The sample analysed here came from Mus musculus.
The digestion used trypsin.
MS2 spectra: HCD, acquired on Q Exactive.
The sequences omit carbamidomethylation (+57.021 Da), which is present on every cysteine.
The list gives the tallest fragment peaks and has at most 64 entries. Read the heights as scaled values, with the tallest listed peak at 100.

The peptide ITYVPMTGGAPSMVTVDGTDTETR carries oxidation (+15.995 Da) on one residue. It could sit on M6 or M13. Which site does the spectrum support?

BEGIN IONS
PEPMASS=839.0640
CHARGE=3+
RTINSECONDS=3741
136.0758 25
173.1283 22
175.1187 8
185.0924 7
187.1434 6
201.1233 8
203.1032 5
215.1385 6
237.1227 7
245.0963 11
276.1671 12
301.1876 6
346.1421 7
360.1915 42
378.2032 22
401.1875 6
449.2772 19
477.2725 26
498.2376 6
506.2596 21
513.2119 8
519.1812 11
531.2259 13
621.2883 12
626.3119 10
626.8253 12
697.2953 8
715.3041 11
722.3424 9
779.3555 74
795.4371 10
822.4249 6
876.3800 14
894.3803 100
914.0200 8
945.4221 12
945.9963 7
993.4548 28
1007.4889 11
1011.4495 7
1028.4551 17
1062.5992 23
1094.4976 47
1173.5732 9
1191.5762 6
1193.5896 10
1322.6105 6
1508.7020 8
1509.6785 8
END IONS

The answer is M6, corresponding to ITYVPM[Oxidation]TGGAPSMVTVDGTDTETR. Compatible with b10 at 1007.4889, b12 at 1191.5762 and y14 at 1508.7020: M6. Not compatible: M13.

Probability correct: 99%
Interpreted peaks: 175.1187 (y1); 276.1671 (y2); 506.2596 (y4); 621.2883 (y5); 722.3424 (y6); 779.3555 (y7); 894.3803 (y8); 993.4548 (y9); 1094.4976 (y10); 1508.7020 (y14); 215.1385 (b2); 378.2032 (b3); 477.2725 (b4); 1007.4889 (b10); 1191.5762 (b12); 1322.6105 (b13); 876.3800 (y8-H2O); 1011.4495 (y20-NH3²⁺); 360.1915 (b3-H2O); 1173.5732 (b12-H2O); 187.1434 (a2); 449.2772 (a4); 173.1283 (VT-CO internal); 185.0924 (PS internal); 201.1233 (VT internal); 245.0963 (PM[Oxidation] internal); 346.1421 (PM[Oxidation]T internal); 531.2259 (PM[Oxidation]TGGA internal); 136.0758 (imm(Y))